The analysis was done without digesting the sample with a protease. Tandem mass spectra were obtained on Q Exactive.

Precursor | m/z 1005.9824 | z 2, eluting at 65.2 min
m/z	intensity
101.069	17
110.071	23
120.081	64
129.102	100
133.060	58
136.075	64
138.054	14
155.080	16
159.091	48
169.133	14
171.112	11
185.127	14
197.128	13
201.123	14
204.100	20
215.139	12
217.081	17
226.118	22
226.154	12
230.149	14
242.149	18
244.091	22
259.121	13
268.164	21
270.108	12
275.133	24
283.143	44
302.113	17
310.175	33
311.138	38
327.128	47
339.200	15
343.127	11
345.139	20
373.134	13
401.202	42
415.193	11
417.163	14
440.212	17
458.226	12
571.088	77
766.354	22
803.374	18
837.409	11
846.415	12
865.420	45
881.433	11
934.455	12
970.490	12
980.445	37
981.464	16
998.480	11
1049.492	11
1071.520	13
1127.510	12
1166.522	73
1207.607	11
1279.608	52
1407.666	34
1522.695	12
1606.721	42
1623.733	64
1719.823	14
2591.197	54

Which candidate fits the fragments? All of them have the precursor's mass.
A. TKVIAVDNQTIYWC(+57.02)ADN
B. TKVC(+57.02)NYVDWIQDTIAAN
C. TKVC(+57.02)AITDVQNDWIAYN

B, sequence TKVC(+57.02)NYVDWIQDTIAAN. Match counts for b and y ions: 2 for A, 11 for B and 4 for C.

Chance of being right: 98%
Peaks accounted for: {"b9": 1166.522, "imm. Y": 136.075, "b13": 1623.733, "y1": 133.060, "b10": 1279.608, "imm. W": 159.091, "int QDT-H2O": 327.128, "b7": 865.420, "b13-NH3": 1606.721, "int DTIA": 401.202, "b8": 980.445, "b11": 1407.666, "y3": 275.133, "b6": 766.354, "int QDT": 345.139, "b13-H2O²⁺": 803.374, "imm. Q": 101.069, "b2": 230.149, "b12": 1522.695, "int IQDT": 458.226, "int DWI": 415.193}